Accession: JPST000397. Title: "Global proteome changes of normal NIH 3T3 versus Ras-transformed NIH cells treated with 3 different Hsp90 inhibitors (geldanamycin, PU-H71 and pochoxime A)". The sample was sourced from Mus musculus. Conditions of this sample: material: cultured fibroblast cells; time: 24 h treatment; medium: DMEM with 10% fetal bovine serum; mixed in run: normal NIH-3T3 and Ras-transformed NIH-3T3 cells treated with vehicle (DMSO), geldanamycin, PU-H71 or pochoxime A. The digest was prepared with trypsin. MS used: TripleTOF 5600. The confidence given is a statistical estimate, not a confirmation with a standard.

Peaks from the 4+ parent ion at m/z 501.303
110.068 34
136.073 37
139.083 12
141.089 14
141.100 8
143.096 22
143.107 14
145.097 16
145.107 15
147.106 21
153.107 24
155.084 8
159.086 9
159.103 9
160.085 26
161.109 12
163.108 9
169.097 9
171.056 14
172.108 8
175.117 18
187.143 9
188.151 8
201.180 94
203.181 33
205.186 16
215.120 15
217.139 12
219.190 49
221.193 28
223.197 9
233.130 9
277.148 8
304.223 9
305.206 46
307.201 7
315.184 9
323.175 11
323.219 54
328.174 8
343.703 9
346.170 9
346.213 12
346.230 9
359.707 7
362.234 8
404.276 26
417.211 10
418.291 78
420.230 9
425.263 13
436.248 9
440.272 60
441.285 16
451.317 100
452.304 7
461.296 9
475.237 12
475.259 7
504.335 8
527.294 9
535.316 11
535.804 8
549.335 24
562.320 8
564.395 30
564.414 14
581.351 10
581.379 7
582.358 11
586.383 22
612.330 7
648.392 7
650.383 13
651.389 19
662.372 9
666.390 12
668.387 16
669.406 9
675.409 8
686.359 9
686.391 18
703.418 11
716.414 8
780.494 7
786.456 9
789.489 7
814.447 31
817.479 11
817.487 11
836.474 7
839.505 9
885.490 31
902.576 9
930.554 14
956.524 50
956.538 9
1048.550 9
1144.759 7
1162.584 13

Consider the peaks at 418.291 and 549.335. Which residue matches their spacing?
The residue matching the gap of 131.044 is methionine (M), residue mass 131.040.

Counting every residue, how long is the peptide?
Number of residues: 13.

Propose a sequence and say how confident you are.
[+304.2054]-LMHQAALLGQALK[+304.2054] - 99%

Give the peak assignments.
451.317 y1 | 564.395 y2 | 418.291 b1 | 549.335 b2 | 686.391 b3 | 343.703 b3^2 | 814.447 b4 | 885.490 b5 | 956.524 b6 | 535.316 b7^2 | 586.383 y9-17^2 | 668.387 b3-18 | 786.456 a4

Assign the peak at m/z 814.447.
m/z 814.447 represents b4, namely the first 4 residues (LMHQ), charge 1+.

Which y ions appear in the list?
y1 and y2.

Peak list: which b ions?
b1, b2, b3, b4, b5, b6 and b7.